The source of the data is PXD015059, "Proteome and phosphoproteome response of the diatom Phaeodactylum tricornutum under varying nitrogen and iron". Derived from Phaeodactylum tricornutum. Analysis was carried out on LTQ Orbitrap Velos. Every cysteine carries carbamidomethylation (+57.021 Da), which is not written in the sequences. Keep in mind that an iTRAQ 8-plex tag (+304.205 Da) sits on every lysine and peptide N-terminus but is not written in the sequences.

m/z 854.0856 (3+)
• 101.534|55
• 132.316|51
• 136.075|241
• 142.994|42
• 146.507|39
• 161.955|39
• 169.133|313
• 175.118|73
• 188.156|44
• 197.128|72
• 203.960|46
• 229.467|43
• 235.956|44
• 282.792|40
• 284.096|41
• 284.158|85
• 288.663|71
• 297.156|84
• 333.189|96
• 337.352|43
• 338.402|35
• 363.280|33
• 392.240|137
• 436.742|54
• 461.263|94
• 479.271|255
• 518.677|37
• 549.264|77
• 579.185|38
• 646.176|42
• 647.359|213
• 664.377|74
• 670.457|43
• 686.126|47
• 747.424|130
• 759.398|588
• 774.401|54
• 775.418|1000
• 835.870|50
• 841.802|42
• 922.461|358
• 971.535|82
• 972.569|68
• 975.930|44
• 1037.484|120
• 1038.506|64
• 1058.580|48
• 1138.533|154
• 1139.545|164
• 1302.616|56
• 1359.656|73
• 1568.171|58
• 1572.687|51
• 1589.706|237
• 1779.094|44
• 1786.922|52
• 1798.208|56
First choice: SSPAQPVSGSGYTDYPLSESAR
Certainty: almost certain
Modifications: only the fixed ones
Chemical formula: C103[13C]7H170N29[15N]O40
Error: -1.8 ppm
Residues whose order the peaks leave open: P3-A4, P6-V7, G9-Y12, P16-L17, S18-E19, S20-A21
Labelled peaks: 136.08 imm Y, 169.13 internal PV-CO, 175.12 y1, 197.13 internal PV, 284.16 internal PVS, 297.16 internal PAQ, 333.19 y3, 392.24 b1, 461.26 b2-H2O, 479.27 b2, 549.26 y5, 647.36 b4, 747.42 a5, 759.40 y7, 775.42 b5, 835.87 y16-H2O²⁺, 922.46 y8, 971.54 b7, 1037.48 y9, 1058.58 b8, 1138.53 y10, 1139.55 y10 iso1, 1572.69 y15-NH3, 1589.71 y15